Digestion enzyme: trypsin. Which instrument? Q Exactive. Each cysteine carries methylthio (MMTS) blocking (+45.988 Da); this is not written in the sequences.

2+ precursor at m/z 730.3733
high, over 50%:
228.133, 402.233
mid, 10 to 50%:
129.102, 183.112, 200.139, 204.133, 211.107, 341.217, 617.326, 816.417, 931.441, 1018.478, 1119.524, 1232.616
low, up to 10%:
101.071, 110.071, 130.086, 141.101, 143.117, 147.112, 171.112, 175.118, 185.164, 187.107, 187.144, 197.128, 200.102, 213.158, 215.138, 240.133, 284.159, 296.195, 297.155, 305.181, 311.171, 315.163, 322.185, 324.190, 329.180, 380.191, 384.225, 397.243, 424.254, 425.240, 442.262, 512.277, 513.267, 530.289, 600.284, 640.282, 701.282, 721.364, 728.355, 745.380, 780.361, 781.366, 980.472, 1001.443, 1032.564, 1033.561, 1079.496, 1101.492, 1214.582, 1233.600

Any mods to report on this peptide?
None to report.

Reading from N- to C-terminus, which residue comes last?
K, that is, lysine.

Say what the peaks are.
- 101.071: immonium Q
- 129.102: y1-H2O+
- 130.086: y1-NH3+
- 147.112: y1+
- 187.107: y2-NH3+
- 187.144: LT-CO internal
- 197.128: LT-H2O internal
- 200.102: AQ internal
- 200.139: a2+
- 204.133: y2+
- 211.107: b2-NH3+
- 215.138: LT internal
- 228.133: b2+
- 305.181: y3+
- 311.171: NLT-H2O internal
- 324.190: b3-NH3+
- 329.180: NLT internal
- 341.217: b3+
- 384.225: y4-H2O+
- 402.233: y4+
- 424.254: b4-H2O+
- 425.240: b4-NH3+
- 442.262: b4+
- 513.267: y5-NH3+
- 530.289: y5+
- 617.326: y6+
- 721.364: parent-H2O++
- 728.355: y7-NH3+
- 745.380: y7+
- 816.417: y8+
- 931.441: y9+
- 1001.443: y10-NH3+
- 1018.478: y10+
- 1119.524: y11+
- 1232.616: y12+

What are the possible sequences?
LNLTSDAQSQPTGK, probability 0.99

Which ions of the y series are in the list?
y1, y2, y3, y4, y5, y6, y7, y8, y9, y10, y11 and y12.

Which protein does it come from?
Conserved oligomeric Golgi complex subunit 6 (COG6, P53959), residues 27 to 40.

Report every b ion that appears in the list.
b2, b3 and b4.